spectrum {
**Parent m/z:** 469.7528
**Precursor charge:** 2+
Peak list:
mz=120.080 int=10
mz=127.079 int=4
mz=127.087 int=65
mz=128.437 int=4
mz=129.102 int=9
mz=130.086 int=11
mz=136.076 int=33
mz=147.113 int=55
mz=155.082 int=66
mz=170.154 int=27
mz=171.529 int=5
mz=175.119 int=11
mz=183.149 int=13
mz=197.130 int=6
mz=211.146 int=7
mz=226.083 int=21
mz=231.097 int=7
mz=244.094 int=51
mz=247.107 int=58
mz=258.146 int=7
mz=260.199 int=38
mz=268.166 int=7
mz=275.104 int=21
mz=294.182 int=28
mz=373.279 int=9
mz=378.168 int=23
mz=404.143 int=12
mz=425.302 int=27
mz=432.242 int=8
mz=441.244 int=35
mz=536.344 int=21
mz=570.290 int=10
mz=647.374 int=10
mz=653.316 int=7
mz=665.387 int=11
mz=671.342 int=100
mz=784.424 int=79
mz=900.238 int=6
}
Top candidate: GPLTEFFK
Est. probability: 99%
Mods: none
Share of listed intensity explained: 58%
Bonds covered: 6 of 7
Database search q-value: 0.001
Source protein: DNA helicase (LOC113502952, A0A7E5WJM5)
Interpreted peaks: 120.08 (imm. F), 127.09 (a2), 129.10 (y1-H2O), 130.09 (y1-NH3), 147.11 (y1), 155.08 (b2), 183.15 (PL-CO internal), 211.15 (PL internal), 231.10 (TE internal), 268.17 (b3), 294.18 (y2), 378.17 (TEF internal), 432.24 (y7-H2O^2+), 441.24 (y3), 570.29 (y4), 671.34 (y5), 784.42 (y6)

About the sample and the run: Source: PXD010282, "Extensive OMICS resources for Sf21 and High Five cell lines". The study's record names Spodoptera frugiperda and Trichoplusia ni. The sample: strain: High Five; material: cells; extract: tryptic peptides, high pH reversed-phase prefractionated; method: MaxQuant Andromeda peak list, HCD FTMS. Proteolytic enzyme: trypsin. The software merged each recognised isotope cluster into one peak at charge 1.